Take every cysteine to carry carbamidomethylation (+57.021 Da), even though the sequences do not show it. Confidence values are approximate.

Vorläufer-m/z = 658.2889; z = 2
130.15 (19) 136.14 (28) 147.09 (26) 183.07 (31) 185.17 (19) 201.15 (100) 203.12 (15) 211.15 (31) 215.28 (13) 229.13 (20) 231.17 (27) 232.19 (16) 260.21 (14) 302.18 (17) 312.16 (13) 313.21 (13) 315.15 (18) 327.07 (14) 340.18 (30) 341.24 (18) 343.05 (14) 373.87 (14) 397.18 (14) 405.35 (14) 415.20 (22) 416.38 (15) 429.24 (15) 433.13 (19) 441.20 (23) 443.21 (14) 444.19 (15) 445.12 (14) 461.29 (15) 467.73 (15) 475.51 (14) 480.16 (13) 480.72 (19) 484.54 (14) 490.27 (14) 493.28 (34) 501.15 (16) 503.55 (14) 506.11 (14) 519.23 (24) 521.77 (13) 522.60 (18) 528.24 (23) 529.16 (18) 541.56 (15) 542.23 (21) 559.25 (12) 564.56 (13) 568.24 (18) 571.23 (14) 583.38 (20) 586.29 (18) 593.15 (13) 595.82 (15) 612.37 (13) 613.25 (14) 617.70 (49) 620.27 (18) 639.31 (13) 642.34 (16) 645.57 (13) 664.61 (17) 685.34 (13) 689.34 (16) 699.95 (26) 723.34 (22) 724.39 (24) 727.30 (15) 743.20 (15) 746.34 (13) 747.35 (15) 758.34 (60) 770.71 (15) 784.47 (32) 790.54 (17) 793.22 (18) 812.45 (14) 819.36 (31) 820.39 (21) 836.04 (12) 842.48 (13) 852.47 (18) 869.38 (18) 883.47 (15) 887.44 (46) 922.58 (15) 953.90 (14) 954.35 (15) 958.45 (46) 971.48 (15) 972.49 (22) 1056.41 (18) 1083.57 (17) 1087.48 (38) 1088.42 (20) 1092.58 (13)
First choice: EVEAETESYMK - secure, 99%
Modified residues: none
Calculated monoisotopic mass: 1314.5649 Da
Mass error: -1.3 ppm
Observed mass: 1314.563 Da
Residues the ladder does not order: E1-V2, T6-E7, Y9-M10
Explained peaks: y1 at 147.09; y3 at 441.20; y4 at 528.24; y6 at 758.34; y7 at 887.44; y8 at 958.45; y9 at 1087.48; b2 at 229.13; b4 at 429.24; y5-H2O at 639.31; y7-H2O at 869.38; b2-H2O at 211.15; b3-H2O at 340.18; a2 at 201.15; imm Y at 136.14; y9 isotope at 1088.42

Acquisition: The biological source of the sample is Trichodesmium erythraeum IMS101. Sample conditions: strain: IMS101. The digesting enzyme was trypsin. Spectrometer: Orbitrap Fusion. Fragment m/z values are accurate only to about 0.5.